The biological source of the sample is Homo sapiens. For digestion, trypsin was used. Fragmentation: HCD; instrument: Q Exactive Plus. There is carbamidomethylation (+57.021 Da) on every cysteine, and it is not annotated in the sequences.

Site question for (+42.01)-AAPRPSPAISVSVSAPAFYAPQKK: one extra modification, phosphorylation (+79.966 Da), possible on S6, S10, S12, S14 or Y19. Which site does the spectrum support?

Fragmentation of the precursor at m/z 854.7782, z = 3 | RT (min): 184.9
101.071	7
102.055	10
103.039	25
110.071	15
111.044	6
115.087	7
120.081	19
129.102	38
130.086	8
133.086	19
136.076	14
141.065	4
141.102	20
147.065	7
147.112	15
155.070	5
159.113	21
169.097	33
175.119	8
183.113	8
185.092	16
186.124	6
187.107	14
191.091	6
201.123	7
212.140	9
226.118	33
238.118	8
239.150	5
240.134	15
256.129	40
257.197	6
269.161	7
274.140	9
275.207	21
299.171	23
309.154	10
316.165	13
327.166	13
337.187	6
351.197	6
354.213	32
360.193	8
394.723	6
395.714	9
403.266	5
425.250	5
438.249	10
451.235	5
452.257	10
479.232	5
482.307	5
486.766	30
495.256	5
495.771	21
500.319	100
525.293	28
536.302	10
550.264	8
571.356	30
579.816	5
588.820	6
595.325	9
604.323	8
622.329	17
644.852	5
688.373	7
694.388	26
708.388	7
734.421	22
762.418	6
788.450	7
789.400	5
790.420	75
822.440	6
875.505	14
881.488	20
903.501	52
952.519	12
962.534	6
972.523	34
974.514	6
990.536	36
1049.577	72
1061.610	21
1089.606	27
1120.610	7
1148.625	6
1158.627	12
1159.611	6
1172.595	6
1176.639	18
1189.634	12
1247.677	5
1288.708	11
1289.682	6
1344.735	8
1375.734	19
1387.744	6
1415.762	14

The modification is located at S14, i.e. (+42.01)-AAPRPSPAISVSVS(+79.97)APAFYAPQKK. Ion evidence (b(12)++ at 588.820 and b(12) at 1176.639) fits S14, not S12. S14, not S10, is consistent with b(10)++ at 495.771, b(10) at 990.536 and b(11) at 1089.606. y(9)++ at 525.293, y(6) at 734.421 and y(9) at 1049.577 will fit S14 but will not fit Y19.

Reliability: 99%
Fragment annotation: immonium Q (101.071), immonium F (120.081), y(1)-H2O (129.102), y(1)-NH3 (130.086), immonium Y (136.076), internal-AP-CO (141.102), y(1) (147.112), internal-SV-CO (159.113), internal-AP (169.097), internal-IS-H2O (183.113), b(2) (185.092), internal-SV (187.107), internal-IS (201.123), internal-PQ (226.118), internal-SPA-H2O (238.118), internal-APA (240.134), internal-SPA (256.129), y(2)-H2O (257.197), internal-SVS (274.140), y(2) (275.207), internal-PAF (316.165), internal-PQK (354.213), b(7)++ (360.193), b(8)++ (395.714), y(3) (403.266), internal-APQK (425.250), b(4) (438.249), b(9)++ (452.257), internal-PAFY (479.232), y(4)-H2O (482.307), b(10)-H2O++ (486.766), b(10)++ (495.771), y(4) (500.319), y(9)++ (525.293), b(11)-H2O++ (536.302), internal-PAFYA (550.264), y(5) (571.356), b(12)-H2O++ (579.816), b(12)++ (588.820), y(11)-H3PO4++ (595.325), b(6)-H2O (604.323), b(6) (622.329), y(12)-H3PO4++ (644.852), y(13)-H3PO4++ (688.373), b(15)-H3PO4++ (708.388), y(6) (734.421), b(8) (790.420), a(9) (875.505), y(7) (881.488), b(9) (903.501), y(8) (952.519), b(10)-H2O (972.523), b(10) (990.536), y(9) (1049.577), a(11) (1061.610), b(11) (1089.606), y(10) (1120.610), b(12)-H2O (1158.627), b(12)-NH3 (1159.611), b(12) (1176.639), y(12)-H3PO4 (1288.708), b(14)-H3PO4 (1344.735), y(13)-H3PO4 (1375.734), b(15)-H3PO4 (1415.762)